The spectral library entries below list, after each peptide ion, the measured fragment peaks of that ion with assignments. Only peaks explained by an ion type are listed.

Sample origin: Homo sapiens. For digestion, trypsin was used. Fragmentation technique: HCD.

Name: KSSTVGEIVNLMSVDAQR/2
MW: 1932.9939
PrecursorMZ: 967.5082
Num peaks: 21
102.0555 21 immonium E
175.1192 55 y1
374.2148 66 y3
475.2892 17 a5
485.2731 22 b5-H2O
489.2421 23 y4
503.2828 36 b5
675.3427 38 y6
689.3481 37 b7
802.4319 39 b8
806.3836 38 y7
901.4959 23 b9
919.4694 25 y8
958.9933 66 p-NH3 2+
1033.5098 76 y9
1128.6256 16 b11
1132.5710 88 y10
1245.6586 52 y11
1374.7081 23 y12
1431.7261 100 y13
1530.7870 28 y14
Match probability: 99%

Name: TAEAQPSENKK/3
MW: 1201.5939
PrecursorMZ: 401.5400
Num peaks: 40
129.1022 13 y1-H2O
130.0861 2 y1-NH3
145.0970 67 a2
147.1124 6 y1
155.0809 10 b2-H2O
173.0920 44 b2
183.0765 13 internal AE-H2O
200.1028 16 internal AQ
201.0869 21 internal AE
226.1185 3 internal QP
243.1450 4 internal NK
272.1240 3 internal AEA
275.2073 2 y2
284.1228 2 b3-H2O
302.1344 10 b3
311.1340 11 internal EAQ-H2O
329.1454 5 internal EAQ
342.6870 2 y6-H2O 2+
351.6924 18 y6 2+
355.1603 2 b4-H2O
372.1860 2 internal ENK
373.1700 8 b4
389.2497 8 y3
406.7151 7 y7-H2O 2+
407.2100 22 y7-NH3 2+
415.7239 1 y7 2+
428.1770 5 internal PSEN
451.2397 2 y8 2+
500.2767 1 y4-H2O
506.7564 16 y9-H2O 2+
515.7616 10 y9 2+
518.2932 7 y4
551.2781 8 y10 2+
556.2745 10 internal PSENK
605.3238 16 y5
684.3599 10 y6-H2O
685.3550 7 y6-NH3
702.3769 100 y6
813.4145 9 y7-NH3
901.4694 5 y8
Match probability: 99%

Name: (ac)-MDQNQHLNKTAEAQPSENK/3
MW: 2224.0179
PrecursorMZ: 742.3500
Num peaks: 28
129.1021 24 y1-H2O
146.0630 29 a1
147.1124 4 y1
173.0922 6 internal TA
174.0583 20 b1
226.1186 8 internal QP
244.0917 20 internal DQ
244.1275 4 y2-NH3
261.1557 31 y2
289.0852 8 b2
556.2656 6 y5-H2O
574.2822 100 y5
684.3331 6 y6-H2O
684.6638 11 y18 3+
685.3198 25 y6-NH3
702.3455 8 y6
736.3487 19 p-H2O 3+
736.6721 24 p-NH3 3+
773.3731 29 y7
783.8903 22 y14 2+
796.2991 7 b6
826.3810 7 b14 2+
902.4212 26 y8
909.3800 7 b7
973.4599 35 y9
1023.4283 21 b8
1026.4869 23 y18 2+
1074.4950 18 y10
Match probability: 99%